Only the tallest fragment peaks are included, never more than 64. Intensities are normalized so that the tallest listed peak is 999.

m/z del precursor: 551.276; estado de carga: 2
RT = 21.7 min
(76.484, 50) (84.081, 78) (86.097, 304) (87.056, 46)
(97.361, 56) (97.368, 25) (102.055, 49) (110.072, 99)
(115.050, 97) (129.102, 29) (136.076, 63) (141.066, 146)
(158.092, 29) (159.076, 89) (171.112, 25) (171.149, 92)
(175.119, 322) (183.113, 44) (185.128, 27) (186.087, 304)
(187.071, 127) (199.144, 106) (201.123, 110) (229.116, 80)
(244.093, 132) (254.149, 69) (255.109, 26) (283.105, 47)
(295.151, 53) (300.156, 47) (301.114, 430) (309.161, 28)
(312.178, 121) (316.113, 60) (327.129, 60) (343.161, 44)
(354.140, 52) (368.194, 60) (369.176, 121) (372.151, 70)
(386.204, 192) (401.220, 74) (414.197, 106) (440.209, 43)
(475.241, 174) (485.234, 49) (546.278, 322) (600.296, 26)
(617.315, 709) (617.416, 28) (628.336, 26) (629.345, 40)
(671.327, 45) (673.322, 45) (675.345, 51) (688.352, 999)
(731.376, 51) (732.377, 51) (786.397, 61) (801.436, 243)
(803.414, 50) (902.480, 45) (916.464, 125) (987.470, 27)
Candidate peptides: {"GGADLAAAYHR": "confident, 99%"}
Mods: none | Molecular formula: C47H72N16O15 | Calculated monoisotopic mass: 1100.5363 Da | Bond coverage: 9 of 10 | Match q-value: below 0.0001 | Source protein: RpsU-divergently transcribed protein (Pden_2268, A1B4B6) | Taxon: Paracoccus denitrificans | Neutral mass: 1100.537 Da | Order taken from the database: none
Interpreted peaks:
mz,ion
86.097,Imm-L/I
87.056,a2
110.072,Imm-H
115.050,b2
136.076,Imm-Y
158.092,a3
159.076,AD-CO internal
175.119,y1
185.128,LA internal
186.087,b3
187.071,AD internal
244.093,GAD internal
283.105,b4-H2O
295.151,y2-NH3
300.156,ADL internal
301.114,b4
309.161,y5++
312.178,y2
386.204,a5
401.220,y7++
414.197,b5
475.241,y3
485.234,b6
546.278,y4
617.315,y5
671.327,y6-NH3
688.352,y6
801.436,y7
916.464,y8

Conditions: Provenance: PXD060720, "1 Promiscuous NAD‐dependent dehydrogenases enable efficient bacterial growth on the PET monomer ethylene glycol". The sample comes from Paracoccus denitrificans SD1. Experimental condition: material: cells. Protease used: trypsin. Instrument and fragmentation method: Orbitrap Exploris 480, HCD.